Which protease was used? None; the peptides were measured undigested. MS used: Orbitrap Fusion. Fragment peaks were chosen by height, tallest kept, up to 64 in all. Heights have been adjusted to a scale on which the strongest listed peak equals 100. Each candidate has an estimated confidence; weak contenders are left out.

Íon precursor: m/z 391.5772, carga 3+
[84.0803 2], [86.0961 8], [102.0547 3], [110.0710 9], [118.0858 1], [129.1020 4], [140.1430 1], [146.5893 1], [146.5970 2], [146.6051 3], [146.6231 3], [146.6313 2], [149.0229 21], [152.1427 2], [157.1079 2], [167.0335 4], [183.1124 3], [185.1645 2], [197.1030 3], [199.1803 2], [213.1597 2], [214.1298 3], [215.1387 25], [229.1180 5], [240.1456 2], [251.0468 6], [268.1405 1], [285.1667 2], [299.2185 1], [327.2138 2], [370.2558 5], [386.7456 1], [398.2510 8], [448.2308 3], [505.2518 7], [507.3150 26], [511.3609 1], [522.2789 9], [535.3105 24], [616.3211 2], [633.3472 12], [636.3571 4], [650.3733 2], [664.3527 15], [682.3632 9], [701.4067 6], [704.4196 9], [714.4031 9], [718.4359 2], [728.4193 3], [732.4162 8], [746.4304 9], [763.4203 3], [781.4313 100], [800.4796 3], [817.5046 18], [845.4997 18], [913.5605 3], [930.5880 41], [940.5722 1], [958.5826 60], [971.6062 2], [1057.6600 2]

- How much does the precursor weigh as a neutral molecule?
  Take the m/z, subtract 1.00728, multiply what remains by 3, and you get 1171.710 Da.

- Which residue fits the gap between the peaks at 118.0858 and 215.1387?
  Delta = 97.0529; match: proline (P) (residue mass 97.0528).

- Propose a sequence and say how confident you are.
  RQYGKVLIPV (99%)

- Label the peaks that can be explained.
  118.0858 → y1
215.1387 → y2
285.1667 → b2
448.2308 → b3
505.2518 → b4
633.3472 → b5
732.4162 → b6
845.4997 → b7
958.5826 → b8
268.1405 → b2-NH3
616.3211 → b5-NH3
714.4031 → b6-H2O
940.5722 → b8-H2O
704.4196 → a6
817.5046 → a7
930.5880 → a8
84.0803 → imm K-NH3
86.0961 → imm L/I

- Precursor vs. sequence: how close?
  That is an error of +1.7 ppm, since the calculated m/z is 391.5765.